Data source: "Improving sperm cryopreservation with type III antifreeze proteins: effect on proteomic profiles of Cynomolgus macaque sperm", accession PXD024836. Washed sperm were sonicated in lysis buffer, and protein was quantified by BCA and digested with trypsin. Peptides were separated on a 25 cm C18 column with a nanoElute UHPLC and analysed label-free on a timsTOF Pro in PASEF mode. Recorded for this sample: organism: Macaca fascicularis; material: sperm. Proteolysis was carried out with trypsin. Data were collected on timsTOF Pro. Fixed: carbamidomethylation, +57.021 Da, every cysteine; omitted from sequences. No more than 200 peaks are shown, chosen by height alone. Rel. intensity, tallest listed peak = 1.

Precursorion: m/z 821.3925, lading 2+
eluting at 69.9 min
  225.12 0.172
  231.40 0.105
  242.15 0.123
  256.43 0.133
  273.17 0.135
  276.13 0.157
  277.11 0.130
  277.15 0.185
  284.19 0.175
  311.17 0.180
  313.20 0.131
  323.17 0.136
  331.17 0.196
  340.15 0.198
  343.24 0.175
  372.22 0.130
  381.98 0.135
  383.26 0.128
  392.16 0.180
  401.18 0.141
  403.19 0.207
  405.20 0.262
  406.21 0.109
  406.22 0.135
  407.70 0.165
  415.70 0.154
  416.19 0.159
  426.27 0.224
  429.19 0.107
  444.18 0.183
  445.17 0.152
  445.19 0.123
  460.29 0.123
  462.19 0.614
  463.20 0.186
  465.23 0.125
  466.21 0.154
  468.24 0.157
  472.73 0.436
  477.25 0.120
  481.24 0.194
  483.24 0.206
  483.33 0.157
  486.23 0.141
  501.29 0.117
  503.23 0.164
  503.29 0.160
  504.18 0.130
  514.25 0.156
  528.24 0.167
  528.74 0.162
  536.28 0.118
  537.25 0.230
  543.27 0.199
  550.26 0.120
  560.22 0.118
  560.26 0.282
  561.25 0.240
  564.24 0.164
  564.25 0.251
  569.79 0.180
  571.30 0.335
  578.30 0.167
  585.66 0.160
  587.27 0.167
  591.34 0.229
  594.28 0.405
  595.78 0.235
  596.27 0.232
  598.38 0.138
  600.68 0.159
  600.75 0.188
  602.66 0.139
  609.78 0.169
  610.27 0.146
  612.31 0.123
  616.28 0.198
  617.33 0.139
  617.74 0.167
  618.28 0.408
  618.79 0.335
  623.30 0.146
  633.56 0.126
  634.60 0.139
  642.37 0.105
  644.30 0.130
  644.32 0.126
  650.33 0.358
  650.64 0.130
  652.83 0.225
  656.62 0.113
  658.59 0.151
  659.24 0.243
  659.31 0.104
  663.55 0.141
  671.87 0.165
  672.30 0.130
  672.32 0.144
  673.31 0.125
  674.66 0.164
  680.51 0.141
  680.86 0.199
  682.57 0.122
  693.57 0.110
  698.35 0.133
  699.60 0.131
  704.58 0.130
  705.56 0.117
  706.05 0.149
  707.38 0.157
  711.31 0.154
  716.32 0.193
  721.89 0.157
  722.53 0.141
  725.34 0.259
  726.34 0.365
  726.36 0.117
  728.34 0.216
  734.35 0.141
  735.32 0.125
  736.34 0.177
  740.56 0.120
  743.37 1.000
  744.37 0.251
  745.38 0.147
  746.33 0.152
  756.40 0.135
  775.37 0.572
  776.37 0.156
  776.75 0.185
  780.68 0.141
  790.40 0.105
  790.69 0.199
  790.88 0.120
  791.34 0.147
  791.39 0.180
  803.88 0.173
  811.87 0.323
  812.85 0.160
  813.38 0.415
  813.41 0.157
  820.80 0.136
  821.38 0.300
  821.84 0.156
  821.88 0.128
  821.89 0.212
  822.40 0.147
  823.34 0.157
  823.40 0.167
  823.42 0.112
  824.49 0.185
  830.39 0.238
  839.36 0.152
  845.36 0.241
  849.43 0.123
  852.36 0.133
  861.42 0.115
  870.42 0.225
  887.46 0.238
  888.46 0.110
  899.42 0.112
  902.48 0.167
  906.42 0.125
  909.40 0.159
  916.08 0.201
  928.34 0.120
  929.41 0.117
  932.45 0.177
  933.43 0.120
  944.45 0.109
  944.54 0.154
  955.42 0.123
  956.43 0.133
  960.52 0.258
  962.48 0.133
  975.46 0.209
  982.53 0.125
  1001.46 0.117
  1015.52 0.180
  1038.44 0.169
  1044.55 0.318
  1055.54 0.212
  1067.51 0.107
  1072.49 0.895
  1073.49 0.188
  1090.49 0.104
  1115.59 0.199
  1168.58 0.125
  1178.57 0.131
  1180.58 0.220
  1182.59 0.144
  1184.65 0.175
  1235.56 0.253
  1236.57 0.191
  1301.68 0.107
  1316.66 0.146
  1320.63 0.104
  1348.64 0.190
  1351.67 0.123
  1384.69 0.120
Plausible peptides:
- QFGEPLASNQYLQF | 0.99
Monoisotopic mass: 1640.7835 Da | Explained intensity: 18% | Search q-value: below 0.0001 | Neutral mass: 1640.770 Da | Cleavage: one end was not made by the enzyme
Fragment matches: [(743.37, "b7+"), (1072.49, "b10+"), (462.19, "b4+"), (813.38, "b8-NH3+"), (726.34, "b7-NH3+"), (725.34, "b7-H2O+"), (1235.56, "b11+"), (744.37, "b7+ 13C"), (830.39, "b8+"), (1180.58, "y10+"), (1236.57, "b11+ 13C"), (1348.64, "b12+"), (1073.49, "b10+ 13C"), (463.20, "b4+ 13C"), (444.18, "b4-H2O+"), (276.13, "b2+"), (445.17, "b4-NH3+"), (745.38, "b7+ 13C2"), (672.32, "b6+"), (698.35, "y5+"), (277.11, "y2-NH3+"), (673.31, "b6+ 13C"), (899.42, "y7+"), (944.45, "b9+")]